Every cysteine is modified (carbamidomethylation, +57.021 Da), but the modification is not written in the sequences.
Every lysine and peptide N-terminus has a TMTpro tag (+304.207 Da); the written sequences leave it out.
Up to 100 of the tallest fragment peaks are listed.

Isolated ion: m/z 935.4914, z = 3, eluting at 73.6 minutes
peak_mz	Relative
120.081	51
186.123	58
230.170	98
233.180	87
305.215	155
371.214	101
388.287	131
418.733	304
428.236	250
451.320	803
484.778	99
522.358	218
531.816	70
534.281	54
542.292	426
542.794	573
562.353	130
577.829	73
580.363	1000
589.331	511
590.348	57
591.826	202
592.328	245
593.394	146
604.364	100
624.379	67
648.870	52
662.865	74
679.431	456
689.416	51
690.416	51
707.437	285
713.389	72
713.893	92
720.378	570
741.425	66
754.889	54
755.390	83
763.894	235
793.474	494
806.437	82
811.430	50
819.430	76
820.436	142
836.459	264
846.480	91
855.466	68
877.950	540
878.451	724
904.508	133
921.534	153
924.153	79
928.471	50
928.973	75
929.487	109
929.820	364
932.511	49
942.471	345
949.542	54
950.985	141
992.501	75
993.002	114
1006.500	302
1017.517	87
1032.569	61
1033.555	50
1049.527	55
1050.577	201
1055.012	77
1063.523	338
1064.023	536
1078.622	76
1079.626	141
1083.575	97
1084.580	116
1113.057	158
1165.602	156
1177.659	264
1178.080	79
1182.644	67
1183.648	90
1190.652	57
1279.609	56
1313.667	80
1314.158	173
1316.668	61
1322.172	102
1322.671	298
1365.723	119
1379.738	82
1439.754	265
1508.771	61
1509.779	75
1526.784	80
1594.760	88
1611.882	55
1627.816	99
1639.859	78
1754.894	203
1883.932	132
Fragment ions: y1 at 451.320; y2 at 580.363; y3 at 679.431; y4 at 793.474; y5 at 921.534; y6 at 1050.577; y7 at 1165.602; y9 at 1365.723; y11 at 1627.816; y13(2+) at 928.471; b2 at 624.379; b4 at 836.459; b4(2+) at 418.733; b5 at 949.542; b6(2+) at 531.816; b7 at 1177.659; b7(2+) at 589.331; b8(2+) at 662.865; b9 at 1439.754; b9(2+) at 720.378; b10 at 1526.784; b10(2+) at 763.894; b11 at 1639.859; b11(2+) at 820.436; b12 at 1754.894; b12(2+) at 877.950; b13 at 1883.932; b13(2+) at 942.471; b14(2+) at 1006.500; b15(2+) at 1063.523; b16(2+) at 1113.057; y2-H2O at 562.353; y5-NH3 at 904.508; y6-H2O at 1032.569; y6-NH3 at 1033.555; b4-NH3 at 819.430; b5-NH3 at 932.511; b10-H2O at 1508.771; b10-H2O(2+) at 754.889; b11-H2O(2+) at 811.430; b15-NH3(2+) at 1055.012; precursor-H2O(3+) at 929.487; precursor-NH3(3+) at 929.820; F immonium at 120.081; whole tag at 305.215; b10-H2O(2+) M+1 at 755.390; b12(2+) M+1 at 878.451; y13(2+) M+1 at 928.973; b15(2+) M+1 at 1064.023; b10-H2O M+1 at 1509.779
Rank 1: YRPDLIDFDSLDEQNVEK
Match confidence: 99%
PTMs: only the fixed ones
Molecular formula: C112[13C]14H196N26[15N]4O41
Precursor mass error: -0.1 ppm
Matched intensity: 65%
Backbone bonds with an ion: 15 of 17
Protein match: [F-actin]-monooxygenase MICAL3 (Mical3, Q8CJ19)
Residues: 560-577
Species: Mus musculus

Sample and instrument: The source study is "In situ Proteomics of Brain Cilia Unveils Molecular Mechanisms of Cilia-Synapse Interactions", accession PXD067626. Material from Mus musculus was analysed. Conditions of this sample: extract: streptavidin-enriched biotinylated proteins; fraction: fraction 5. Peptides were produced with trypsin as the protease. Frag. method: HCD.